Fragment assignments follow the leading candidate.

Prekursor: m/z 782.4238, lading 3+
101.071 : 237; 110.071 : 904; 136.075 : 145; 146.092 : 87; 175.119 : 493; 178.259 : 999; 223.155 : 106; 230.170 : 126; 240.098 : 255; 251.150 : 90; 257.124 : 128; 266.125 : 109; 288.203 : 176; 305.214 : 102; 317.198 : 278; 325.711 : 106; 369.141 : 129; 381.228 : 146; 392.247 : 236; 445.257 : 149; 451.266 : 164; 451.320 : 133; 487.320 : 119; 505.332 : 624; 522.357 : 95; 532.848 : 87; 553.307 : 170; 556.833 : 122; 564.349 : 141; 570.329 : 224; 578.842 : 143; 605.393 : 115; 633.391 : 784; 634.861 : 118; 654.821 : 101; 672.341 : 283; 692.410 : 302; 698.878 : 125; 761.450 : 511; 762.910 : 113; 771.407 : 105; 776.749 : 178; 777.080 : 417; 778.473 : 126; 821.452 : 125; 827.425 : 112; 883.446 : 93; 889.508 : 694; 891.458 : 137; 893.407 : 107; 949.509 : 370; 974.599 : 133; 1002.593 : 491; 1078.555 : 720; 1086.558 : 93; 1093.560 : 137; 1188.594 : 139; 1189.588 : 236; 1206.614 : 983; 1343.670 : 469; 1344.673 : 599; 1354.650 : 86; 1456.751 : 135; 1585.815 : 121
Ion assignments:
  101.071 Q immonium
  110.071 H immonium
  136.075 Y immonium
  175.119 y1
  223.155 internal LH-CO
  251.150 internal LH
  257.124 internal QQ
  266.125 internal HQ
  288.203 y2
  305.214 intact tag
  392.247 b1
  451.266 y3
  487.320 b2-H2O
  505.332 b2
  564.349 y4
  570.329 b7 2+
  605.393 a3
  633.391 b3
  672.341 y10 2+
  692.410 y5
  698.878 b9 2+
  761.450 b4
  762.910 b10 2+
  776.749 precursor-NH3 3+
  777.080 precursor-NH3 3+ isotope
  821.452 y6
  827.425 b11 2+
  889.508 b5
  891.458 b12 2+
  949.509 y7
  974.599 a6
  1002.593 b6
  1078.555 y8
  1188.594 y9-H2O
  1189.588 y9-NH3
  1206.614 y9
  1343.670 y10
  1344.673 y10 isotope
  1456.751 y11
Candidate: (tmtpro)-SLQQQLHQEQEQLYLR, 99%
Modifications: a TMTpro tag on the N-terminus
Monoisotopic mass: 2344.2460 Da
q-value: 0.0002
Organism: Mus musculus
Neutral mass: 2344.250 Da

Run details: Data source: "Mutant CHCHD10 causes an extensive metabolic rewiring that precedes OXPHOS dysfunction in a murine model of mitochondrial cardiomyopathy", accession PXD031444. Species: Mus musculus. Sample conditions: material: heart. Cleaved with trypsin. Tandem mass spectra were obtained on Orbitrap Fusion Lumos by means of HCD fragmentation.